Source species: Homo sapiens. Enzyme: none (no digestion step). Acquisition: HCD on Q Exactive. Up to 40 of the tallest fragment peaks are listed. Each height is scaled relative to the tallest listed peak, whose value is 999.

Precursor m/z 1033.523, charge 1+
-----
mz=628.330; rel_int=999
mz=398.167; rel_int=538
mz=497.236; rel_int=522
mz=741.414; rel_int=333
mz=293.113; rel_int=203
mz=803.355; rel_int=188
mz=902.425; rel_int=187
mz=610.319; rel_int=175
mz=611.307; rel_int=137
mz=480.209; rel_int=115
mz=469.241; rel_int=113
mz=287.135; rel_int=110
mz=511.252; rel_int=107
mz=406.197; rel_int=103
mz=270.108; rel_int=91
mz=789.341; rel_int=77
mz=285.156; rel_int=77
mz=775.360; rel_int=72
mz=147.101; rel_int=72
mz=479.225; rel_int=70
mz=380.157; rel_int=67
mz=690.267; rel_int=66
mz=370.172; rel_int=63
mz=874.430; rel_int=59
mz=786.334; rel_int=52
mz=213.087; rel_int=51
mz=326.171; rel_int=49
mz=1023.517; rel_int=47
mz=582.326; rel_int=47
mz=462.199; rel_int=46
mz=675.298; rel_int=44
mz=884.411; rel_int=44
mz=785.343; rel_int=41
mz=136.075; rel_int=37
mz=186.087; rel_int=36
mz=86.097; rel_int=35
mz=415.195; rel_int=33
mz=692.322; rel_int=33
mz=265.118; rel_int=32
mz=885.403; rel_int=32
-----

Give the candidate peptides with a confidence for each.
YELPDGQVI
Confidence: 0.99

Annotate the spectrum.
628.33 is y(6), 398.17 is int PDGQ, 497.24 is int PDGQV, 741.41 is y(7), 293.11 is b(2), 803.36 is b(7), 902.43 is b(8), 610.32 is y(6)-H2O, 611.31 is y(6)-NH3, 406.20 is b(3), 270.11 is int PDG, 285.16 is int GQV, 775.36 is a(7), 874.43 is a(8), 786.33 is b(7)-NH3, 213.09 is int PD, 326.17 is int LPD, 675.30 is b(6), 884.41 is b(8)-H2O, 785.34 is b(7)-H2O, 136.08 is immonium Y, 186.09 is int GQ, 86.10 is immonium L/I, 265.12 is a(2), 885.40 is b(8)-NH3

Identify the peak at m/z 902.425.
What appears at m/z 902.425 is b(8), namely the first 8 residues (YELPDGQV), charge 1+.

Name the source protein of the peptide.
Actin, cytoplasmic 2 (ACTG1, P63261), residues 240 to 248; the same sequence is also encoded elsewhere (other genes: 11).

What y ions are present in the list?
y6 and y7.

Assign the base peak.
m/z 628.330 corresponds to y(6), i.e. the last 6 residues (PDGQVI), charge 1+.